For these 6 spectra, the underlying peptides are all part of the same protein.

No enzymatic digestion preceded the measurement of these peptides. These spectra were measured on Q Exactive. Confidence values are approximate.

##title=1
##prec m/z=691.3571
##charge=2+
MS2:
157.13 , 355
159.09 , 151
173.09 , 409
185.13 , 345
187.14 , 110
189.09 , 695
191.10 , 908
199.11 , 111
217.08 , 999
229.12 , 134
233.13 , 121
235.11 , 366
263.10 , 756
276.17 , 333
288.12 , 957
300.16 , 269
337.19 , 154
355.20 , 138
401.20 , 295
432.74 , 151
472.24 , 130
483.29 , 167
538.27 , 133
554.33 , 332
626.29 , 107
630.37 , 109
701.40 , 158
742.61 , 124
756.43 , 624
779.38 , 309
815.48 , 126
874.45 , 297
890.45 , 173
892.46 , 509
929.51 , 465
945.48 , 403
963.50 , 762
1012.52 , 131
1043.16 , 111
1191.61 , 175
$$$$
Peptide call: FDFKGPSIALDTA
Chance of being right: 0.99
Matched peaks: 191.10 [y2], 263.10 [b2], 538.27 [b4], 779.38 [b7], 892.46 [b8], 963.50 [b9], 1191.61 [b11], 173.09 [y2-H2O], 288.12 [y3-H2O], 401.20 [y4-H2O], 472.24 [y5-H2O], 874.45 [b8-H2O], 945.48 [b9-H2O], 235.11 [a2], 157.13 [int IA-CO], 185.13 [int IA], 189.09 [int DT-CO], 217.08 [int DT], 229.12 [int LD], 276.17 [int FK], 300.16 [int ALD], 355.20 [int GPSI]

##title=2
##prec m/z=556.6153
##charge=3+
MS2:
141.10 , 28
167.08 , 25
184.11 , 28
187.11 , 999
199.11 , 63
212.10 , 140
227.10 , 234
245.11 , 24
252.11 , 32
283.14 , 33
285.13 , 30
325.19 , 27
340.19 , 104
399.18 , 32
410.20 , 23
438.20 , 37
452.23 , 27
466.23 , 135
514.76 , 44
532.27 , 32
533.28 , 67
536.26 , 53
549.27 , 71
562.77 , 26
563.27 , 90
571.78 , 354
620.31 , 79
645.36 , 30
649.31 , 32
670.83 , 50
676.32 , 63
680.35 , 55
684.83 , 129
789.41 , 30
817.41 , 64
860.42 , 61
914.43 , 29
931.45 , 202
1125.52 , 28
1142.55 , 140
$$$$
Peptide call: APNLHFHNPNPEIPA
Chance of being right: 0.99
Matched peaks: 187.11 [y2], 283.14 [b3], 533.28 [b5], 680.35 [b6], 817.41 [b7], 931.45 [b8], 466.23 [b8++], 514.76 [b9++], 1142.55 [b10], 571.78 [b10++], 620.31 [b11++], 684.83 [b12++], 914.43 [b8-NH3], 1125.52 [b10-NH3], 562.77 [b10-H2O++], 563.27 [b10-NH3++], 676.32 [b12-NH3++], 141.10 [a2], 789.41 [a7], 184.11 [int PN-CO], 199.11 [int PE-CO], 212.10 [int PN], 227.10 [int PE], 252.11 [int HN], 285.13 [int HF], 325.19 [int PNL], 340.19 [int PEI], 399.18 [int FHN], 438.20 [int PNPE]

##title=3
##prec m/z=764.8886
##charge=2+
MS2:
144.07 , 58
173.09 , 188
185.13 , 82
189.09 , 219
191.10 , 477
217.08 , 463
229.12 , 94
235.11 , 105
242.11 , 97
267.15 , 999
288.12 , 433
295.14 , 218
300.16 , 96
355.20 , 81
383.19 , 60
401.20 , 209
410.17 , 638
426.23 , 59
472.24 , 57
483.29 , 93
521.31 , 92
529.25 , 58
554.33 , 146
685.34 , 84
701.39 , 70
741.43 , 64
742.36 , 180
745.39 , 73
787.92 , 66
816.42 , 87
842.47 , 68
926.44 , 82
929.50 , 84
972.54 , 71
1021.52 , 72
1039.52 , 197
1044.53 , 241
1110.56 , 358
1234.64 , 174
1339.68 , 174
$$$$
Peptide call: FFDFKGPSIALDTA
Chance of being right: 0.99
Matched peaks: 191.10 [y2], 972.54 [y10], 1234.64 [y12], 295.14 [b2], 410.17 [b3], 685.34 [b5], 742.36 [b6], 926.44 [b8], 1039.52 [b9], 1110.56 [b10], 173.09 [y2-H2O], 288.12 [y3-H2O], 401.20 [y4-H2O], 472.24 [y5-H2O], 1021.52 [b9-H2O], 267.15 [a2], 185.13 [int IA], 189.09 [int DT-CO], 217.08 [int DT], 229.12 [int LD], 242.11 [int GPS], 300.16 [int ALD], 355.20 [int GPSI]

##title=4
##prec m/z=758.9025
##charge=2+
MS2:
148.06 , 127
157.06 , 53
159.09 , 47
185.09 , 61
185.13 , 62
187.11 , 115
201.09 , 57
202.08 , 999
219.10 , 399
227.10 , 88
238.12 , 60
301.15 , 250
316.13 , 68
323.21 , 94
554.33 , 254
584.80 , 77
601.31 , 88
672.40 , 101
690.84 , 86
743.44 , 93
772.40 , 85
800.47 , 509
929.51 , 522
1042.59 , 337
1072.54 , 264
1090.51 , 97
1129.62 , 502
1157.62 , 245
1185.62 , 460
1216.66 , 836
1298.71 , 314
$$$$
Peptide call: SNVSSLEGARALIAE
Chance of being right: 0.99
Matched peaks: 148.06 [y1], 219.10 [y2], 672.40 [y6], 743.44 [y7], 800.47 [y8], 929.51 [y9], 1042.59 [y10], 1129.62 [y11], 1216.66 [y12], 202.08 [b2], 301.15 [b3], 1072.54 [b11], 1185.62 [b12], 1298.71 [b13], 201.09 [y2-H2O], 584.80 [b12-NH3++], 1157.62 [a12], 185.13 [int AL], 187.11 [int VS]

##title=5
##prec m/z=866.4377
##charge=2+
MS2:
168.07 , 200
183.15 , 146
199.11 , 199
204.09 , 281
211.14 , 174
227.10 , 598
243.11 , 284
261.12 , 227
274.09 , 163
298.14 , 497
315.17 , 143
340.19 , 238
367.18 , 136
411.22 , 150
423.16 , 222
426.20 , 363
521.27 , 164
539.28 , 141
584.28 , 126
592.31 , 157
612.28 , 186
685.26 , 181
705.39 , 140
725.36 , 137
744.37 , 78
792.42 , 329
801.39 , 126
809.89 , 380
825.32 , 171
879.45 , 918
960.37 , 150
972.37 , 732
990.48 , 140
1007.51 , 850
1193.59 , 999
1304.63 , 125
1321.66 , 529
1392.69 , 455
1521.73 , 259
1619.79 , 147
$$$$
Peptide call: IPEAQWQSSLARTSSA
Chance of being right: 0.99
Matched peaks: 521.27 [y5], 592.31 [y6], 705.39 [y7], 792.42 [y8], 879.45 [y9], 1007.51 [y10], 1193.59 [y11], 1321.66 [y12], 1392.69 [y13], 1521.73 [y14], 809.89 [y15++], 211.14 [b2], 340.19 [b3], 411.22 [b4], 539.28 [b5], 725.36 [b6], 990.48 [y10-NH3], 1304.63 [y12-NH3], 801.39 [y15-NH3++], 183.15 [a2], 199.11 [int PE-CO], 227.10 [int PE], 298.14 [int PEA], 426.20 [int PEAQ], 612.28 [int PEAQW]

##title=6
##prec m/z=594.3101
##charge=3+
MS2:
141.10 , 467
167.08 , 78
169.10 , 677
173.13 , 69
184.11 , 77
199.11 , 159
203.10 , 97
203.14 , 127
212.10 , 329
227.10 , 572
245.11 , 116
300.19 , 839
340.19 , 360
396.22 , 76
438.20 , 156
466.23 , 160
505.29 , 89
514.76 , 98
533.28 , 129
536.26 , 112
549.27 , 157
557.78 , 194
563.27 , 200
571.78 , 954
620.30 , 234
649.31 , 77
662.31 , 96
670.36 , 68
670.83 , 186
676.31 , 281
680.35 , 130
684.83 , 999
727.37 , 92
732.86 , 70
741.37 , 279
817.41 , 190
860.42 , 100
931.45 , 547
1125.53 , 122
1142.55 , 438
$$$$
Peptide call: APNLHFHNPNPEIPAL
Chance of being right: 0.99
Matched peaks: 203.14 [y2], 300.19 [y3], 169.10 [b2], 396.22 [b4], 533.28 [b5], 680.35 [b6], 817.41 [b7], 931.45 [b8], 466.23 [b8++], 514.76 [b9++], 1142.55 [b10], 571.78 [b10++], 620.30 [b11++], 684.83 [b12++], 741.37 [b13++], 1125.53 [b10-NH3], 563.27 [b10-NH3++], 676.31 [b12-NH3++], 732.86 [b13-NH3++], 141.10 [a2], 505.29 [a5], 184.11 [int PN-CO], 199.11 [int PE-CO], 212.10 [int PN], 227.10 [int PE], 340.19 [int PEI], 438.20 [int PNPE]

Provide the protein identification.
Fatty acid synthase (Fasn, P19096, Mus musculus).